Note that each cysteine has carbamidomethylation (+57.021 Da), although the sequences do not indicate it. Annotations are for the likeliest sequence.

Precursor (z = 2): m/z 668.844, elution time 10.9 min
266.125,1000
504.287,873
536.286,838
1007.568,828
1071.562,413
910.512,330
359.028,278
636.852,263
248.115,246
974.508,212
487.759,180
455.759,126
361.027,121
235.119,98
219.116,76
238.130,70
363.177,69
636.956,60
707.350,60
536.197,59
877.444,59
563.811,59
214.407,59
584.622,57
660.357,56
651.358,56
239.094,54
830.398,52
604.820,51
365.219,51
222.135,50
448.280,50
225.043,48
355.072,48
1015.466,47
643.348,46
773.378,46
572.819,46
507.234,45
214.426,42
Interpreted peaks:
int(HP): 235.119
a3: 238.130
b3-H2O: 248.115
b3: 266.125
b4: 363.177
int(PPAV): 365.219
y9-CH4SO(2+): 455.759
y9(2+): 487.759
y10-CH4SO(2+): 504.287
y5: 507.234
y10(2+): 536.286
y6-CH4SO: 643.348
y6: 707.350
y9-CH4SO: 910.512
y9: 974.508
y10-CH4SO: 1007.568
y10: 1071.562
Candidate: AGHPPAVK(+72.02)AGGM(+15.99)R (0.75)
Observed mass: 1335.673 Da

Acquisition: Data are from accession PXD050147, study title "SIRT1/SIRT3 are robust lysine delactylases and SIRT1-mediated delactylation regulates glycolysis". Source organism: Homo sapiens. Sample conditions: strain: HepG2; material: cells; health: hepatoblastoma; genotype: SIRT1 knockout; extract: lysine lactylation peptide enrichment (pan anti-Kla). The proteins underwent trypsin digestion. Mass spectrometer: Q Exactive HF. Fragmentation method: HCD.